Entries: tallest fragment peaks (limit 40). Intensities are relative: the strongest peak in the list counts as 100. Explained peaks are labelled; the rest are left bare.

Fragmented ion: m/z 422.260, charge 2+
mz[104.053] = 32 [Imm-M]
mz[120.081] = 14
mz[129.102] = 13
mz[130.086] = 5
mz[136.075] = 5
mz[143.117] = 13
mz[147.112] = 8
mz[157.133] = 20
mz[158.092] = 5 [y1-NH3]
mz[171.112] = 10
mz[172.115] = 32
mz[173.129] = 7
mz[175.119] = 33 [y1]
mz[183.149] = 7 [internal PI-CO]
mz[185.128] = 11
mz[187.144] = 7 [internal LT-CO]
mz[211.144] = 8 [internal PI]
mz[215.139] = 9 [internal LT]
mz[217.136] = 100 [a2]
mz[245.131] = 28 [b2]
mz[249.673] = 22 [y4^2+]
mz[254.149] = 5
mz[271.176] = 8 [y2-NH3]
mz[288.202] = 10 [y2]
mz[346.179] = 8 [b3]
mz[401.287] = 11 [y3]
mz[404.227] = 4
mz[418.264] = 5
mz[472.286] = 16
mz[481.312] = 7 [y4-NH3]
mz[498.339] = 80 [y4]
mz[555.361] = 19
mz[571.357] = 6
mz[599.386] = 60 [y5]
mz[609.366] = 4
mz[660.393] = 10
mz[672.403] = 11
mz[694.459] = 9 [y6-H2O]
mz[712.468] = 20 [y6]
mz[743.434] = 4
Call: MLTPIIR, probability 0.99
Mods: none; Molecular formula: C38H70N10O9S; Monoisotopic mass: 842.5048 Da; Matched intensity: 68%; Bond coverage: 6 of 6; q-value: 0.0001

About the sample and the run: The proteins had been digested by trypsin. MS used: Q Exactive HF.